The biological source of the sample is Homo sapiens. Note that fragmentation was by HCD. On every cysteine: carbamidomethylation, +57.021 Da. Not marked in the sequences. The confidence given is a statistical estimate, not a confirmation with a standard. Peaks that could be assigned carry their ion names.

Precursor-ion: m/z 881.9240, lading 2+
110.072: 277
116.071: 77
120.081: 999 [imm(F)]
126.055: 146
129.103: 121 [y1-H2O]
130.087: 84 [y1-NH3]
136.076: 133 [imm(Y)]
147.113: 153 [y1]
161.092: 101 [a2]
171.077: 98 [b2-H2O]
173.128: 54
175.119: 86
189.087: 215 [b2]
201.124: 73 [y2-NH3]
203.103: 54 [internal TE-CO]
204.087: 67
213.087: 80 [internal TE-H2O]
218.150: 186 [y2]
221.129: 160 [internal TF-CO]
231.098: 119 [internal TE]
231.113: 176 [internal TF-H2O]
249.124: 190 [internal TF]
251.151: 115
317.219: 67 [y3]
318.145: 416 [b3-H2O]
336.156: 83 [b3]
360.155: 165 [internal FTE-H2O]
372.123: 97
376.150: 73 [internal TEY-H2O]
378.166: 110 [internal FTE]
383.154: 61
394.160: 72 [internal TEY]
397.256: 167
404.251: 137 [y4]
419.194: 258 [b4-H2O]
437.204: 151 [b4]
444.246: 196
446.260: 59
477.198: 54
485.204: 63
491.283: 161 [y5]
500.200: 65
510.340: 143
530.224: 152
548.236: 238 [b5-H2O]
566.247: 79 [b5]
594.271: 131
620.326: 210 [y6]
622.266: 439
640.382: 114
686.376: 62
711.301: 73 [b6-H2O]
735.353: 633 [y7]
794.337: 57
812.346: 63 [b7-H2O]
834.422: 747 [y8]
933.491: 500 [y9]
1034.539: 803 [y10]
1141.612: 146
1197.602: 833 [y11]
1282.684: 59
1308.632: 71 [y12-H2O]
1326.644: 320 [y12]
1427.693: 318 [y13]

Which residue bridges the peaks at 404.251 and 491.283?
They sit 87.032 apart, and that matches serine (S) (residue mass 87.032).

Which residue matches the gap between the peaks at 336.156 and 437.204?
Here the gap is 101.048, a match for threonine (T) with its residue mass of 101.048.

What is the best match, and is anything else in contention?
{"STFTEYTVVDESSVAK": "high, 99%"}

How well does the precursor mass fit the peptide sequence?
From the calculated m/z, 881.9227, an error of +1.5 ppm follows.

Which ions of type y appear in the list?
y1, y2, y3, y4, y5, y6, y7, y8, y9, y10, y11, y12 and y13.